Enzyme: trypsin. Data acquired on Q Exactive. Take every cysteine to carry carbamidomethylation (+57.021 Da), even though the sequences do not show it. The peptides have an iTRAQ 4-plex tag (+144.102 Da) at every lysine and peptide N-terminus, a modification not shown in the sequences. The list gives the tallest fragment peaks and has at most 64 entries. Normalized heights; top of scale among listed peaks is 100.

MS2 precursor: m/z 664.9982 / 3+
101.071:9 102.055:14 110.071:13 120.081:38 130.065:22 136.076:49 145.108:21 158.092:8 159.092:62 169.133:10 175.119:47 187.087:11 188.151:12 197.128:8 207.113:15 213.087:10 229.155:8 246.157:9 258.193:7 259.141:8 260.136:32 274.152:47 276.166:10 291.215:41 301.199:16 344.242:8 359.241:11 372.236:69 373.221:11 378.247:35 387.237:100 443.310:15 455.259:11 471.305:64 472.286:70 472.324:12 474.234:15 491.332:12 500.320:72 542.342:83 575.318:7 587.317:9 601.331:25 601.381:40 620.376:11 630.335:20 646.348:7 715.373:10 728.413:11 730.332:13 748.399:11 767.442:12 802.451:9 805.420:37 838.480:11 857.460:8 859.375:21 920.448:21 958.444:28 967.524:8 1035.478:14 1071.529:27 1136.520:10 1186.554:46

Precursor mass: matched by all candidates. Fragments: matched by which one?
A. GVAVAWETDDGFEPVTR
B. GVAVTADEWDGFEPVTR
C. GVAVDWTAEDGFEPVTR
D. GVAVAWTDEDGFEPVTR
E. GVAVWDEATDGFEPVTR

The answer is A. For the b and y ions, the match counts are 14 for A, 10 for B, 10 for C, 12 for D and 10 for E.

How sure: 0.99
Identified fragments:
imm. E: 102.055
imm. F: 120.081
intact tag: 145.108
y(1)-NH3+: 158.092
imm. W: 159.092
int PV-CO: 169.133
y(1)+: 175.119
int PV: 197.128
y(2)-NH3+: 259.141
y(2)+: 276.166
b(2)+: 301.199
a(3)+: 344.242
b(3)+: 372.236
a(4)+: 443.310
y(4)-NH3+: 455.259
b(4)+: 471.305
y(4)+: 472.286
b(5)+: 542.342
y(5)+: 601.331
y(6)+: 748.399
y(7)+: 805.420
b(7)+: 857.460
y(8)+: 920.448
y(9)+: 1035.478
y(10)+: 1136.520